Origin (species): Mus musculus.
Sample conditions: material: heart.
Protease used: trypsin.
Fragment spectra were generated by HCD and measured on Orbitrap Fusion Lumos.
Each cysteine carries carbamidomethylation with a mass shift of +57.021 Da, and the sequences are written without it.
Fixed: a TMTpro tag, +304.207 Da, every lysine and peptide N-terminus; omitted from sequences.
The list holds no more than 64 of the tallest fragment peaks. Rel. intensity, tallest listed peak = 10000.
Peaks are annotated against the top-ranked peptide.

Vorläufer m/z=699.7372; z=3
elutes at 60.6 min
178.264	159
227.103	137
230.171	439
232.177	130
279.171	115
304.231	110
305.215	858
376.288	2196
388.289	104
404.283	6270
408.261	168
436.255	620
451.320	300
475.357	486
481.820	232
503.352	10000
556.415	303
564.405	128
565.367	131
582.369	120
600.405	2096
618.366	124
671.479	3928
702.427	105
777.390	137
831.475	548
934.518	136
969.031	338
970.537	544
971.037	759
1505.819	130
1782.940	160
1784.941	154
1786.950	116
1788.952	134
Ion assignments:
cleaved tag: 305.215
b1: 436.255
y12 2+: 831.475
y1: 451.320
y5 2+: 481.820
a1: 408.261
y2: 564.405
y8 2+: 618.366
Suggested sequence: MPLSEASDRELLK
Conf.: 0.90
Could also be: nothing close
Chemical formula: C79[13C]14H159N19[15N]4O28S
Error: +4.8 ppm
Matched intensity: 9%
Bonds covered: 5 of 12
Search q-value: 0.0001
Source protein: Ribosome-releasing factor 2, mitochondrial (Gfm2, Q8R2Q4)
Residues whose order the peaks leave open: P2-E5, A6-D8, R9-L11